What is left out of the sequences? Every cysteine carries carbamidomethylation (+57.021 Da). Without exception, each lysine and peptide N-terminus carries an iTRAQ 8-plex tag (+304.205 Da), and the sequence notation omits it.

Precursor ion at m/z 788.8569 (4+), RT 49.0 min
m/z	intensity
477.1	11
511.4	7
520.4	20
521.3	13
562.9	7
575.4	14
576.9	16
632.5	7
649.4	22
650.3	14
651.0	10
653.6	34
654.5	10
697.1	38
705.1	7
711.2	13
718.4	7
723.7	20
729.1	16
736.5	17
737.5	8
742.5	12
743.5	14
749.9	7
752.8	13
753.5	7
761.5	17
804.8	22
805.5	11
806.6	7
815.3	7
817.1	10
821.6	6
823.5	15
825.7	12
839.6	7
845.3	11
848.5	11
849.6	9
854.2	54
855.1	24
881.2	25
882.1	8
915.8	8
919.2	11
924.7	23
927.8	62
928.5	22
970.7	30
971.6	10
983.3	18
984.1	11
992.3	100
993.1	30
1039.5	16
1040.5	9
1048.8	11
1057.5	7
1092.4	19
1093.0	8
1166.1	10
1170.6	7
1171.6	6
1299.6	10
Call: SEQSSM[Oxidation]SIEFGQESPEHSLAM[Oxidation]DFSR (prob. 99%)
Formula: C124[13C]7H202N35[15N]O50S2; Theoretical neutral mass: 3151.4017 Da; Backbone bonds with an ion: 13 of 24; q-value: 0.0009
Marked peaks:
mz,ion
632.5,b3-NH3
649.4,b3
653.6,y11²⁺
697.1,y12²⁺
718.4,b4-H2O
736.5,b4
737.5,b4 13C
742.5,y6
761.5,y13²⁺
805.5,b5-H2O
823.5,b5
825.7,y14²⁺
854.2,y15²⁺
881.2,b13²⁺
924.7,b14²⁺
927.8,y16²⁺
970.7,b6
971.6,b6 13C
992.3,y17²⁺
1039.5,b7-H2O or y18-H2O²⁺
1048.8,y18²⁺
1057.5,b7
1092.4,y19²⁺
1170.6,b8
1171.6,b8 13C
1299.6,b9

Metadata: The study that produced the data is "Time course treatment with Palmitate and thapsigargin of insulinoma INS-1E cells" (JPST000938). Sample species: Rattus rattus. Sample details: material: INS-1E insulinoma cells; strain: INS-1E. Digestion enzyme: trypsin. Note that the data were acquired on LTQ Orbitrap Velos with CID fragmentation. Fragments were measured at unit resolution, so match them within 0.5 m/z.